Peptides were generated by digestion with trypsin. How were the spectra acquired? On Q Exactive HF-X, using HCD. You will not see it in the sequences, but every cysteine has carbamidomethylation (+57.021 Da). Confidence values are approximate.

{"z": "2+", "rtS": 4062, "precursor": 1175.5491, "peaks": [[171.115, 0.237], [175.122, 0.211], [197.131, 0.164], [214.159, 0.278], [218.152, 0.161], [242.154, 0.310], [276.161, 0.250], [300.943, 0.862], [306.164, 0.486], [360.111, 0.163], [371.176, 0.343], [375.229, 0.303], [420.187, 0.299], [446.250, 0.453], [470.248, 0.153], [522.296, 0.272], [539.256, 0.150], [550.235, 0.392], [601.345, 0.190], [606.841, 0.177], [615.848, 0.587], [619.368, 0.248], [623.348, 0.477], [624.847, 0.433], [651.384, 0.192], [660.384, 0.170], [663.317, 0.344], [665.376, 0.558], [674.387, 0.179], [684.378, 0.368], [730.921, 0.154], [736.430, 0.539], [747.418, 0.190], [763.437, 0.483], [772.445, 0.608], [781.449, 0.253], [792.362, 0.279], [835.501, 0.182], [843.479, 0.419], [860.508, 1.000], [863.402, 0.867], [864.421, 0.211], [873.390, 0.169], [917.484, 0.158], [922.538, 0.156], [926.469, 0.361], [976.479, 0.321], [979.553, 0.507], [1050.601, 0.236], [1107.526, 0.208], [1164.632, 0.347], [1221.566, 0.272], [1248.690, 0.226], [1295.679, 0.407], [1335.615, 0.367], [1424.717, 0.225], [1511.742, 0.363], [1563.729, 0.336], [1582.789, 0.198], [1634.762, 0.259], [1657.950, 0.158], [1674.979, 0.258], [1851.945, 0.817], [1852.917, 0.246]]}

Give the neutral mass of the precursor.
Computed: 2349.084 Da. Method: (m/z − 1.00728) × 2.

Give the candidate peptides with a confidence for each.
{"GLVDEDSADLNNMIAELEDMR": "very strong"}

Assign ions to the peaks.
171.115 [b2], 175.122 [y1], 306.164 [y2], 550.235 [y4], 663.317 [y5], 792.362 [y6], 863.402 [y7], 976.479 [y8], 1107.526 [y9], 1221.566 [y10], 1335.615 [y11], 1563.729 [y13], 1634.762 [y14]

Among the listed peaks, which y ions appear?
y1, y2, y4, y5, y6, y7, y8, y9, y10, y11, y13 and y14.

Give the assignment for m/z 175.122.
The peak at m/z 175.122 is y1: the last residue (R), charge 1+.

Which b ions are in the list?
b2.